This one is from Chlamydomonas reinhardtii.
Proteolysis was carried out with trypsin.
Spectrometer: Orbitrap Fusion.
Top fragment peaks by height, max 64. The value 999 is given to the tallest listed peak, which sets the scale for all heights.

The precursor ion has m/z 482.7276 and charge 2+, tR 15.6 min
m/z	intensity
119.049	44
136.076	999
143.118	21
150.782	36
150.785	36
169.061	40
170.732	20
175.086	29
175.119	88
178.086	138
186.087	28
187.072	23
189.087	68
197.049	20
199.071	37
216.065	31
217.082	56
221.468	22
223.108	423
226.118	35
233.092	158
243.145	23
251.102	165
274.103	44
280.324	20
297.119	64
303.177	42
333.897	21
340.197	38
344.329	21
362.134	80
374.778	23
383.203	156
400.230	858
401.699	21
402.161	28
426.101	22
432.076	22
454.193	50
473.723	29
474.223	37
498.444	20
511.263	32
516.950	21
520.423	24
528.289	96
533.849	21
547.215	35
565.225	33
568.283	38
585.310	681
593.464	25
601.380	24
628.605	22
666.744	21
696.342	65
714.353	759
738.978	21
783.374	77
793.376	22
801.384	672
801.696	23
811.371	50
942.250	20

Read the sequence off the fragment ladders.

The 2+ precursor ion, m/z 482.7276, has neutral mass 963.441 Da.

Reading the y ions from the C-terminus, with water plus a proton (19.018) as the start:
y1 175.119: +156.101 = R
y(n) 303.177: +128.058 = a gap, perhaps Q, or A + G
y(n) 400.230: +97.053 = P
y(n) 528.289: +128.059 = Q
y(n) 585.310: +57.021 = G
y(n) 714.353: +129.043 = E
y(n) 801.384: +87.031 = S
Going from the last y ion to the whole peptide (MH+): 163.06 = Y

Series: b; read from: N-terminus; start: a proton (1.007):
b2 251.102: +250.095 = a gap, perhaps C + F, or S + Y
b(n) 565.225: +314.123 = a gap, perhaps Q + W

Combined: YSEGQP<gap 128.058>R. These steps give only the mass of each gap.

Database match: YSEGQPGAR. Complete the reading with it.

GA weighs 128.059, for the gap of 128.058.
Calculated mass 963.441 Da; observed 963.441 Da.

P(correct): 99%
Ion assignments: 136.08 (imm Y); 169.06 (internal-EG-H2O); 175.12 (y_1); 186.09 (internal-GQ); 187.07 (internal-EG); 189.09 (internal-SE-CO); 199.07 (internal-SE-H2O); 217.08 (internal-SE); 223.11 (a_2); 226.12 (internal-QP); 233.09 (b_2-H2O); 251.10 (b_2); 274.10 (internal-SEG); 303.18 (y_3); 362.13 (b_3-H2O); 383.20 (y_4-NH3); 400.23 (y_4); 402.16 (internal-SEGQ); 473.72 (prec-H2O²⁺); 511.26 (y_5-NH3); 528.29 (y_5); 547.22 (b_5-H2O); 565.23 (b_5); 568.28 (y_6-NH3); 585.31 (y_6); 696.34 (y_7-H2O); 714.35 (y_7); 783.37 (y_8-H2O); 801.38 (y_8)